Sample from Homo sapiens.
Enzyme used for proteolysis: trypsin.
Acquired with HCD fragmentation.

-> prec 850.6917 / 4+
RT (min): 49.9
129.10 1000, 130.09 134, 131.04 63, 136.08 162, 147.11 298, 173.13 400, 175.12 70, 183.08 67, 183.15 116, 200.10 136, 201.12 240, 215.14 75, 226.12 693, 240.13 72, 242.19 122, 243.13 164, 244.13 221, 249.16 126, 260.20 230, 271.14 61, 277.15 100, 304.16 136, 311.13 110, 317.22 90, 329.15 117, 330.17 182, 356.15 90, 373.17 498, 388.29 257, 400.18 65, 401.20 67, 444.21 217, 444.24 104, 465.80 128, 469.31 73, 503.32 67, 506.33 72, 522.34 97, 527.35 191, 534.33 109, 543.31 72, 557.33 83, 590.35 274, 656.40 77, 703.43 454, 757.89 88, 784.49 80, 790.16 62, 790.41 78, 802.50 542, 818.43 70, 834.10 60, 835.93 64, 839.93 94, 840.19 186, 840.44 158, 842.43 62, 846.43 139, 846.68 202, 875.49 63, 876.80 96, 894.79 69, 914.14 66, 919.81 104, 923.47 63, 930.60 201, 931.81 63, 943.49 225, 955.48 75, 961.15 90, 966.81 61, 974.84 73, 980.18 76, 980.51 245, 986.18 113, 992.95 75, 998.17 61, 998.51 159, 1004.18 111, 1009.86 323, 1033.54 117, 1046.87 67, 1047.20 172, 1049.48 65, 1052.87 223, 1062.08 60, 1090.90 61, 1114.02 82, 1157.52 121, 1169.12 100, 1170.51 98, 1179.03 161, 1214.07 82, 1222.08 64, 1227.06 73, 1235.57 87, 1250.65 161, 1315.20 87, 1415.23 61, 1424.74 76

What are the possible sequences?
1. (+43.01)-SLEAQAEKYSQKEDRYEEEIKVLSDKLK: very strong, 99%

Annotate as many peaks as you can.
y_1-H2O at 129.10; y_1-NH3 at 130.09; b_1 at 131.04; Imm-Y at 136.08; y_1 at 147.11; int. LS-CO at 173.13; int. AQ at 200.10; int. LS at 201.12; int. LE-CO at 215.14; b_2-H2O at 226.12; y_2-H2O at 242.19; int. LE at 243.13; b_2 at 244.13; y_2 at 260.20; int. AQA at 271.14; int. EAQ-H2O at 311.13; int. EAQ at 329.15; b_3 at 373.17; y_3 at 388.29; int. EAQA at 400.18; b_4 at 444.21; int. LSDK at 444.24; y_8 2+ at 465.80; y_4 at 503.32; y_9 2+ at 522.34; y_5 at 590.35; y_6 at 703.43; y_7-H2O at 784.49; y_7 at 802.50; y_20 3+ at 834.10; precursor-NH3 4+ at 846.43; precursor-NH3 4+ isotope at 846.68; y_14 2+ at 875.49; y_21 3+ at 876.80; y_22 3+ at 919.81; y_8 at 930.60; y_23 3+ at 943.49; y_24 3+ at 986.18; y_25 3+ at 1009.86; y_26 3+ at 1052.87; y_19 2+ at 1169.12; b_19-NH3 2+ at 1170.51; b_19 2+ at 1179.03; b_20-NH3 2+ at 1227.06; b_20 2+ at 1235.57; y_20 2+ at 1250.65

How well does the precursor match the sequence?
We calculate m/z 850.6874, so the error is +5.0 ppm.

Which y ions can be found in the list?
y1, y2, y3, y4, y5, y6, y7, y8, y9, y14, y19, y20, y21, y22, y23, y24, y25 and y26.